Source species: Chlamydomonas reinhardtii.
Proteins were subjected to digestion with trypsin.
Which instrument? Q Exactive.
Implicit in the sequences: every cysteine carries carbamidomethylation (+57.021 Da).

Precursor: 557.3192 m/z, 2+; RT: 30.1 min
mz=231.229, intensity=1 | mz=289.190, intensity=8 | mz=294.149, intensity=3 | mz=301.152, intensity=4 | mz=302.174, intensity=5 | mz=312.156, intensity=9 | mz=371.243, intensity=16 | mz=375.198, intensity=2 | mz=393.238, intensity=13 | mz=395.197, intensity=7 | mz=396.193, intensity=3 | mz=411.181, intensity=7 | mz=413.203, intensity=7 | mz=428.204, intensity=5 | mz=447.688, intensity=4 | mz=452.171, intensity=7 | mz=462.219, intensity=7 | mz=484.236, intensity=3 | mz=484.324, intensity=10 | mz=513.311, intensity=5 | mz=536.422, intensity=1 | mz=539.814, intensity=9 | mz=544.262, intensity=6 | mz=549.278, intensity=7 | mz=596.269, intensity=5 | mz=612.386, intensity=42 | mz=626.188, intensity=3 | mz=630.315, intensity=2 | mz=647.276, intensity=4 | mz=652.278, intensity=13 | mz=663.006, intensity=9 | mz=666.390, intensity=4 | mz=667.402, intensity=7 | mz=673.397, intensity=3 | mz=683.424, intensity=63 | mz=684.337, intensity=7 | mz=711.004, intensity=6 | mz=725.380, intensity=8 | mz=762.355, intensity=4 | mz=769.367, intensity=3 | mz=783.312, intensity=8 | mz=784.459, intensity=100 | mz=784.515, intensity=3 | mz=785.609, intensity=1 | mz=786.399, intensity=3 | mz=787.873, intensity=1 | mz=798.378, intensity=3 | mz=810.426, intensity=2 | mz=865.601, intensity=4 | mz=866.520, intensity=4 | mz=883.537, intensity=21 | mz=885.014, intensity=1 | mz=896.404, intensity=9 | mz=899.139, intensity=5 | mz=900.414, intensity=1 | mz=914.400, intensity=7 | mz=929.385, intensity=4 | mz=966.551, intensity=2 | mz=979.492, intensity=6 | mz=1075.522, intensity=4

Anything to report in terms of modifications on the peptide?
Nope.

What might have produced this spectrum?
{"ETVTAQLPVR": 0.99}

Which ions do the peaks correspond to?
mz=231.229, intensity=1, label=n/a | mz=289.190, intensity=8, label=n/a | mz=294.149, intensity=3, label=n/a | mz=301.152, intensity=4, label=internal-TAQ | mz=302.174, intensity=5, label=a3 | mz=312.156, intensity=9, label=b3-H2O | mz=371.243, intensity=16, label=y3 | mz=375.198, intensity=2, label=n/a | mz=393.238, intensity=13, label=n/a | mz=395.197, intensity=7, label=n/a | mz=396.193, intensity=3, label=n/a | mz=411.181, intensity=7, label=n/a | mz=413.203, intensity=7, label=b4-H2O | mz=428.204, intensity=5, label=n/a | mz=447.688, intensity=4, label=n/a | mz=452.171, intensity=7, label=n/a | mz=462.219, intensity=7, label=n/a | mz=484.236, intensity=3, label=b5-H2O | mz=484.324, intensity=10, label=y4 | mz=513.311, intensity=5, label=n/a | mz=536.422, intensity=1, label=n/a | mz=539.814, intensity=9, label=n/a | mz=544.262, intensity=6, label=n/a | mz=549.278, intensity=7, label=n/a | mz=596.269, intensity=5, label=n/a | mz=612.386, intensity=42, label=y5 | mz=626.188, intensity=3, label=n/a | mz=630.315, intensity=2, label=b6 | mz=647.276, intensity=4, label=n/a | mz=652.278, intensity=13, label=n/a | mz=663.006, intensity=9, label=n/a | mz=666.390, intensity=4, label=y6-NH3 | mz=667.402, intensity=7, label=n/a | mz=673.397, intensity=3, label=n/a | mz=683.424, intensity=63, label=y6 | mz=684.337, intensity=7, label=n/a | mz=711.004, intensity=6, label=n/a | mz=725.380, intensity=8, label=b7-H2O | mz=762.355, intensity=4, label=n/a | mz=769.367, intensity=3, label=n/a | mz=783.312, intensity=8, label=n/a | mz=784.459, intensity=100, label=y7 | mz=784.515, intensity=3, label=n/a | mz=785.609, intensity=1, label=n/a | mz=786.399, intensity=3, label=n/a | mz=787.873, intensity=1, label=n/a | mz=798.378, intensity=3, label=n/a | mz=810.426, intensity=2, label=n/a | mz=865.601, intensity=4, label=n/a | mz=866.520, intensity=4, label=y8-NH3 | mz=883.537, intensity=21, label=y8 | mz=885.014, intensity=1, label=n/a | mz=896.404, intensity=9, label=n/a | mz=899.139, intensity=5, label=n/a | mz=900.414, intensity=1, label=n/a | mz=914.400, intensity=7, label=n/a | mz=929.385, intensity=4, label=n/a | mz=966.551, intensity=2, label=n/a | mz=979.492, intensity=6, label=n/a | mz=1075.522, intensity=4, label=n/a

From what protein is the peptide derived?
Cilia- and flagella-associated protein 65 (CFAP65, A8JFU2), residues 155 to 164; the same sequence is also encoded elsewhere (other genes: 1).

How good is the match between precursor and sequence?
Calculated m/z 557.3168 implies an error of +4.4 ppm.

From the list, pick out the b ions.
b6.